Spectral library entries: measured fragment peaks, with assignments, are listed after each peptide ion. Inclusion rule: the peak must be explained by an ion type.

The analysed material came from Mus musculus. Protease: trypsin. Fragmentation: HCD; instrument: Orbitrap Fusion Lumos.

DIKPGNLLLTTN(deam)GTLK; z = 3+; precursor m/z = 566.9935
mz = 147.11 rel = 441 label = y1
mz = 201.12 rel = 710 label = a2
mz = 247.14 rel = 360 label = b5-18^2+
mz = 418.27 rel = 276 label = y4
mz = 533.29 rel = 461 label = y5
mz = 625.33 rel = 515 label = b6
mz = 634.34 rel = 425 label = y6
mz = 735.39 rel = 1000 label = y7
mz = 738.41 rel = 851 label = b7
mz = 830.46 rel = 220 label = y8-18
mz = 848.47 rel = 906 label = y8
mz = 851.50 rel = 312 label = b8
Reliability: 99%